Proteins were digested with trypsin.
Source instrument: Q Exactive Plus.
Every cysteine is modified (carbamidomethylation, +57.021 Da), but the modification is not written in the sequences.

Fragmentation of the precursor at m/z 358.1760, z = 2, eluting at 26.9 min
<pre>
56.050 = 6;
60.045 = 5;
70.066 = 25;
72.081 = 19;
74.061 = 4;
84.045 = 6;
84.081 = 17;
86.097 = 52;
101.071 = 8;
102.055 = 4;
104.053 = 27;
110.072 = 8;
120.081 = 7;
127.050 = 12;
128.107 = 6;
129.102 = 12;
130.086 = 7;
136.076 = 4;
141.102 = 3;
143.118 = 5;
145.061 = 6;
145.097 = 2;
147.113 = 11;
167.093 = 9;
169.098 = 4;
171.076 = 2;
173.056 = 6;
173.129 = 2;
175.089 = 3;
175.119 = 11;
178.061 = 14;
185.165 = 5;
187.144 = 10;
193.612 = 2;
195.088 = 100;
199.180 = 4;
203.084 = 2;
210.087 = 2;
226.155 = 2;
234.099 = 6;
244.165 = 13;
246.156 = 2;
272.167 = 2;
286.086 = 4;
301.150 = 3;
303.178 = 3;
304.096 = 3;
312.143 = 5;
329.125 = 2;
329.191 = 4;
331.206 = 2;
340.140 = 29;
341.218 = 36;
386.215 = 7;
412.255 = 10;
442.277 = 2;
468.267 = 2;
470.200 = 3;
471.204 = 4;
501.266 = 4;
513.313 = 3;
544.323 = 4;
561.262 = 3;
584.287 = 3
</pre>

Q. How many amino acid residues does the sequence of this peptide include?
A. Number of residues: 7.

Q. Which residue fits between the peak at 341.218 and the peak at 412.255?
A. Subtraction gives 71.037, which matches the residue mass of alanine (A) (71.037).

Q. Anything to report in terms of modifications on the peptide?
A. No modifications to list.

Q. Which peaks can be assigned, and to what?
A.
m/z 147.113: y1 +K
m/z 244.165: y2 +P
m/z 341.218: y3 +P
m/z 412.255: y4 +A
m/z 173.056: b2 +GD
m/z 304.096: b3 +M
m/z 129.102: y1-H2O
m/z 130.086: y1-NH3
m/z 226.155: y2-H2O
m/z 286.086: b3-H2O
m/z 145.061: a2
m/z 70.066: P immonium
m/z 84.081: K-NH3 immonium
m/z 104.053: M immonium

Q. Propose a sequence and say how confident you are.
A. {"GDMAPPK": "confident, 98%"}

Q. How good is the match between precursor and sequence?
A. Compared with the calculated m/z (358.1758), the error amounts to +0.5 ppm.

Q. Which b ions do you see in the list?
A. b2 and b3.